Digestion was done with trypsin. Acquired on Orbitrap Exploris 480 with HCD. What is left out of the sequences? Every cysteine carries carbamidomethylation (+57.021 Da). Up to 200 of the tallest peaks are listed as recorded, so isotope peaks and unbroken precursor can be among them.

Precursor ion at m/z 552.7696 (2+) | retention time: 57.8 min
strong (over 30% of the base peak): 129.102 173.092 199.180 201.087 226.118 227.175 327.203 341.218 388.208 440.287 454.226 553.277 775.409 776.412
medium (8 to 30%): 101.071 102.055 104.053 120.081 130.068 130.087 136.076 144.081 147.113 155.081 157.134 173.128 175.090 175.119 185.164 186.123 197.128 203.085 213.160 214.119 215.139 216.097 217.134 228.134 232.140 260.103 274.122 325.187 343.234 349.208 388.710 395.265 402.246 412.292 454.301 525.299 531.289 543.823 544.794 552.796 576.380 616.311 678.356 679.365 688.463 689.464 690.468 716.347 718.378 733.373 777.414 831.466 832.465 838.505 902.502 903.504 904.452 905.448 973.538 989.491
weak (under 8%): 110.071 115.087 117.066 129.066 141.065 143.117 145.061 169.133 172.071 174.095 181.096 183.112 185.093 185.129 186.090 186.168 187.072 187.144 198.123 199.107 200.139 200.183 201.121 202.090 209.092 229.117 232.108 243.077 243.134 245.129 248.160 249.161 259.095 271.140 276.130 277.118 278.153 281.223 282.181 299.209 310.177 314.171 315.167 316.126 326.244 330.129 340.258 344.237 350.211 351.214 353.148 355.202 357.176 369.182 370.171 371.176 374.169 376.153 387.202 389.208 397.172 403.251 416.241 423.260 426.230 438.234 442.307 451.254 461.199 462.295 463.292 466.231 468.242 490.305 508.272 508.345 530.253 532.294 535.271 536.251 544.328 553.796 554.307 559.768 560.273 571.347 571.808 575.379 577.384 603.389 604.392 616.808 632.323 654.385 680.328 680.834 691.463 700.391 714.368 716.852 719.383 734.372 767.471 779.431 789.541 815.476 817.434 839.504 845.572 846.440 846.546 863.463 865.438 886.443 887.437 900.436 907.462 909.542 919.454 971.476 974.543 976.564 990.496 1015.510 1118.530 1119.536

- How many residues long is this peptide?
  Number of residues: 10.

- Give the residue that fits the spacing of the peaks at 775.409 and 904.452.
  They sit 129.043 apart, and that matches glutamate (E) (residue mass 129.043).

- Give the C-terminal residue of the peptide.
  Arginine, i.e. R.

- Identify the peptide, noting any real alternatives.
  AEEPFEGIGR
ID confidence: 99%
Next best: none found

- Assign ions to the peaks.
  775.409 (y7+) | 201.087 (b2+) | 173.092 (a2+) | 776.412 (y7+ M+1) | 388.208 (y7++) | 402.246 (y4+) | 120.081 (immonium F) | 228.134 (internal GIG) | 904.452 (y8+) | 678.356 (y6+) | 102.055 (immonium E) | 531.289 (y5+) | 388.710 (y7++ M+1) | 232.140 (y2+) | 905.448 (y8+ M+1) | 777.414 (y7+ M+2) | 175.119 (y1+) | 679.365 (y6+ M+1) | 330.129 (b3+) | 532.294 (y5+ M+1) | 886.443 (y8-H2O+) | 202.090 (b2+ M+1) | 403.251 (y4+ M+1) | 174.095 (a2+ M+1) | 374.169 (internal EPF) | 389.208 (y7++ M+2) | 357.176 (internal EGIG)
Probably co-isolated: MAALM[Oxidation]EVPVK (2+), giving 147.113 (y1+) | 203.085 (b2+) | 274.122 (b3+) | 343.234 (y3+) | 571.347 (y5+) | 718.378 (y6+) | 831.466 (y7+) | 902.502 (y8+) | 973.538 (y9+)